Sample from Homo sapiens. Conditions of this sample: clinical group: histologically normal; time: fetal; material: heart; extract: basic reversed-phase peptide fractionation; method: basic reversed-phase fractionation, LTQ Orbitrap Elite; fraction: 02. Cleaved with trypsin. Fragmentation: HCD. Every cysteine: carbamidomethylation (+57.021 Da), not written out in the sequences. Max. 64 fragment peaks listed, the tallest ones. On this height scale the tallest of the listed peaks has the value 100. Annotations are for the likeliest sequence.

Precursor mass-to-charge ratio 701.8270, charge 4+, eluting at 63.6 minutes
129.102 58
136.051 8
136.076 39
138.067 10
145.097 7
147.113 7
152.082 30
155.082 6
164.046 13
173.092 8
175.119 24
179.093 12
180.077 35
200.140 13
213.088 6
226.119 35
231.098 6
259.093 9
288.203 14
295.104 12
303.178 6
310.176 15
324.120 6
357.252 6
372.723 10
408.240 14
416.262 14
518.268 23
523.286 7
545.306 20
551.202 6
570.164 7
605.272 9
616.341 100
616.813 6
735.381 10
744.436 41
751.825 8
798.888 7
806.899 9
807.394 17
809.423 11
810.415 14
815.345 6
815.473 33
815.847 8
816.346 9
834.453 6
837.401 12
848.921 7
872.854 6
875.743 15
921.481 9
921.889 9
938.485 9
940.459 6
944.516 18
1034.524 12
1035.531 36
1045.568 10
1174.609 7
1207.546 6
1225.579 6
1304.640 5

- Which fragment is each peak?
  y5	616.341
y6	744.436
imm. Y	136.076
b1	180.077
y7	815.473
a1	152.082
y1	175.119
y4	545.306
y8	944.516
y21³⁺	875.743
y3	416.262
y7²⁺	408.240
internal-AK	200.140
y20³⁺	837.401
b2	295.104
y6²⁺	372.723
y9	1045.568
b12²⁺ M+1	816.346
internal-EE	259.093
b9²⁺	605.272
b14-H2O²⁺	921.889
b12²⁺	815.847
y10	1174.609
y9²⁺	523.286
b4	570.164
internal-YEEE	551.202
internal-ET	231.098
y2	303.178
internal-ET-H2O	213.088

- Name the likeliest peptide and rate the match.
  1. [Acetyl]-HDCDLLREQYEEETEAKAELQR: very high